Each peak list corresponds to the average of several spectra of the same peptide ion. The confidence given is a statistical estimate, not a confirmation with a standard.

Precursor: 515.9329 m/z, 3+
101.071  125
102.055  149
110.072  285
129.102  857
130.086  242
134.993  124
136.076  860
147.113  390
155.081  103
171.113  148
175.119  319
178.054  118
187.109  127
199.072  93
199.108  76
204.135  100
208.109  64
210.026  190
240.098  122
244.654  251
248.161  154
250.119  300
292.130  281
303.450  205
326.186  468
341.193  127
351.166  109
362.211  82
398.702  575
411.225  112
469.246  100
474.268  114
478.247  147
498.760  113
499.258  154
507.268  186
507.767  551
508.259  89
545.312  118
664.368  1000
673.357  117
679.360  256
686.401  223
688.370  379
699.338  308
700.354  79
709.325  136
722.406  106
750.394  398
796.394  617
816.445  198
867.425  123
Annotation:
* 147.113 = y1
* 204.135 = y2
* 341.193 = y3
* 699.338 = y6
* 796.394 = y7
* 398.702 = y7^2
* 867.425 = y8
* 679.360 = b5
* 750.394 = b6
* 700.354 = b12^2
* 129.102 = y1-H2O
* 130.086 = y1-NH3
* 187.109 = y2-NH3
* 686.401 = b6-CH4SO
* 722.406 = a6
* 101.071 = imm(Q)
* 102.055 = imm(E)
* 110.072 = imm(H)
* 136.076 = imm(Y)
Top hit: IRM[+15.9949]VYAPTQEHGK (99%)
Chemical formula: C67H108N20O20S; Protein match: Phosphoenolpyruvate synthase (ppsA, P23538); Organism: Escherichia coli; Order not shown by the fragments: I1-Y5, T8-E10

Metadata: In terms of species, the sample is from Escherichia coli. Note that fragmentation was by HCD.